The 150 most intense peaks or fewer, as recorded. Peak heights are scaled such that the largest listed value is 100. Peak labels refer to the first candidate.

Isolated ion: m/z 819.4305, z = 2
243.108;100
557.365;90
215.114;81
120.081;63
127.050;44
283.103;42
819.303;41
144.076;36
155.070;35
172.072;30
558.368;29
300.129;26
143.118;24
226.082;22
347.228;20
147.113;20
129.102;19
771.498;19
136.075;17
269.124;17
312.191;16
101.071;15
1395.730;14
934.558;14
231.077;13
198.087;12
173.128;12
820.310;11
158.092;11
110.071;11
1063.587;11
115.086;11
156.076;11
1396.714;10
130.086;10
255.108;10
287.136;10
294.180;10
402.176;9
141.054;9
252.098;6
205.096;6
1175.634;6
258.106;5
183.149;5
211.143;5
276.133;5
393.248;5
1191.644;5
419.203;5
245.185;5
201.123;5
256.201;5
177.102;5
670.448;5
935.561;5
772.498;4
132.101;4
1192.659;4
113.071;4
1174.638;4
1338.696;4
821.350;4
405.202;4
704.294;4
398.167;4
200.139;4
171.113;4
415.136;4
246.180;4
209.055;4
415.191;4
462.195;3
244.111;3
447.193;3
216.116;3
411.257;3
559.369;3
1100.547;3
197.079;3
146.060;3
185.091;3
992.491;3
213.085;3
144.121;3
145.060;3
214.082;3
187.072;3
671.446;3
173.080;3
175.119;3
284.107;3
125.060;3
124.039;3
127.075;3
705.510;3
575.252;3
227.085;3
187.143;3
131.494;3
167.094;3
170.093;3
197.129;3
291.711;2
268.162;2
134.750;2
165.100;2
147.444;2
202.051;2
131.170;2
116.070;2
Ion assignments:
147.11: y1
246.18: y2
347.23: y3
557.37: y5
670.45: y6
771.50: y7
934.56: y8
1063.59: y9
1191.64: y10
1395.73: y12
172.07: b1
243.11: b2
300.13: b3
447.19: b4
575.25: b5
704.29: b6
129.10: y1-H2O
130.09: y1-NH3
1174.64: y10-NH3
226.08: b2-NH3
283.10: b3-NH3
144.08: a1
215.11: a2
419.20: a4
173.13: int(TV-CO)
177.10: int(GF-CO)
183.15: int(IP-CO)
201.12: int(TV)
205.10: int(GF)
211.14: int(IP)
258.11: int(QE)
276.13: int(FQ)
294.18: int(TIP-H2O)
312.19: int(TIP)
411.26: int(PITV)
462.20: int(GFQE)
101.07: imm Q
120.08: imm F
136.08: imm Y
216.12: a2 isotope
227.09: b2-NH3 isotope
244.11: b2 isotope
284.11: b3-NH3 isotope
558.37: y5 isotope
559.37: y5 2nd isotope
671.45: y6 isotope
772.50: y7 isotope
935.56: y8 isotope
1175.63: y10-NH3 isotope
Match: [Carbamidomethyl]-NAGFQEYTIPITVK
Posterior probability: 0.80
Also possible: something unlisted - 0.20

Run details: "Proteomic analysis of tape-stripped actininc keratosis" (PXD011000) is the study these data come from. The biological material was derived from Homo sapiens. The study evaluates tape stripping of the stratum corneum as a non-invasive way to profile the skin proteome in actinic keratosis. Tape strips from lesional and normal skin of five patients were analysed by label-free LC-MS/MS, each in two technical replicate injections. The sample: material: tape-stripped skin stratum corneum; clinical group: normal skin. enzyme=trypsin. Fragmentation by HCD; spectra measured on Q Exactive.